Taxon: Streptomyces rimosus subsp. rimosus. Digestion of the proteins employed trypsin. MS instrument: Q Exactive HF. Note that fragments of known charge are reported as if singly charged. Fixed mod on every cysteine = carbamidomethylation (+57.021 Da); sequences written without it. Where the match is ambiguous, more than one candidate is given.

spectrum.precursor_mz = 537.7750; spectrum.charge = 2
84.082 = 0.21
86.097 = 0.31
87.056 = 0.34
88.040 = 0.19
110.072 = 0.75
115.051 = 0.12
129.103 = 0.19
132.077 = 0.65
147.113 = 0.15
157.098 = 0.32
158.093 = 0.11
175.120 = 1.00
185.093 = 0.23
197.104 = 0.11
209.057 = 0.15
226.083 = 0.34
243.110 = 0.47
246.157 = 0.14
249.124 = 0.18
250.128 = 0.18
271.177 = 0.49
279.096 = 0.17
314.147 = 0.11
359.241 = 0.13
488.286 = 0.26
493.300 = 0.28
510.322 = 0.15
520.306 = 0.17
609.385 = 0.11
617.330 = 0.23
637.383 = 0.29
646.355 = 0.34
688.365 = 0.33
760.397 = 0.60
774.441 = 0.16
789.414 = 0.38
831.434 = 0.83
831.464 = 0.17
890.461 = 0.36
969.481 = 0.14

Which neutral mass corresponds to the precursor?
In daltons, 1073.535, from (m/z − 1.00728) × 2.

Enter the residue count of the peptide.
Its length is 10 residues.

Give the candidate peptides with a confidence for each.
SPTTAEIAER
ID confidence: almost certain, 99%

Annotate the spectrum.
{"immonium L/I": 86.10, "a2+": 157.10, "y1-NH3+": 158.09, "y1+": 175.12, "b2+": 185.09, "y4+": 488.29, "y5+": 617.33, "y6+": 688.37, "y7+": 789.41, "y8+": 890.46}

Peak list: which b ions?
b2.